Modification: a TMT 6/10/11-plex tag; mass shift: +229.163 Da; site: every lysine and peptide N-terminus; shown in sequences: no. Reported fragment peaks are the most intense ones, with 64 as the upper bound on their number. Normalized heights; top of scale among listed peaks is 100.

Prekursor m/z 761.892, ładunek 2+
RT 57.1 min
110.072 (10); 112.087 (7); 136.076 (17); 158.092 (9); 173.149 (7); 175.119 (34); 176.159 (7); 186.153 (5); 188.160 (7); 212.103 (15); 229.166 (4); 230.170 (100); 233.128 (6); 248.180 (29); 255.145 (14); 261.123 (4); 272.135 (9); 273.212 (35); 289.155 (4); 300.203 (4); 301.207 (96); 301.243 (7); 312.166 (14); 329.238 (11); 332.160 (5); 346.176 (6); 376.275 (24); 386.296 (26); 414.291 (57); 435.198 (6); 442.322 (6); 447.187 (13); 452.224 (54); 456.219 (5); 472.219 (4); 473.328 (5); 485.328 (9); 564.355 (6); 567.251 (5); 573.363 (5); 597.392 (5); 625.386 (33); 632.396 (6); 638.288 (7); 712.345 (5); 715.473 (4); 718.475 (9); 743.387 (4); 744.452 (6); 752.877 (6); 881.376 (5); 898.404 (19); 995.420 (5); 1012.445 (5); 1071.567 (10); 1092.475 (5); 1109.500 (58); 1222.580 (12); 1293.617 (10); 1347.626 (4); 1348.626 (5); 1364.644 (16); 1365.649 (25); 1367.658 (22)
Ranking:
1. ALPNPYADYNR (prob. 99%)
Mods: only the fixed ones; Calculated mass: 1521.7779 Da; Bonds covered: 8 of 10; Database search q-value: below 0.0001; Species: Equus caballus
Matched peaks:
- 175.12: y1
- 452.22: y3
- 567.25: y4
- 638.29: y5
- 898.40: y7
- 1012.45: y8
- 1109.50: y9
- 1222.58: y10
- 301.21: b1
- 414.29: b2
- 625.39: b4
- 1071.57: b8
- 158.09: y1-NH3
- 272.14: y2-NH3
- 435.20: y3-NH3
- 881.38: y7-NH3
- 995.42: y8-NH3
- 1092.48: y9-NH3
- 273.21: a1
- 386.30: a2
- 597.39: a4
- 212.10: int. PN
- 233.13: int. PY-CO
- 261.12: int. PY
- 332.16: int. PYA
- 447.19: int. PYAD
- 472.22: int. PNPY
- 112.09: R-NH3 immonium
- 136.08: Y immonium
- 230.17: cleaved tag

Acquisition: organism=Equus caballus. Sample conditions: strain: Warmblood; material: gluteus medius muscle; mixed groups: myofibrillar myopathy and control horses in one TMT10 set; extract: RIPA buffer protein extract, tryptic peptides. Digestion of the proteins employed trypsin. Recorded on Q Exactive HF.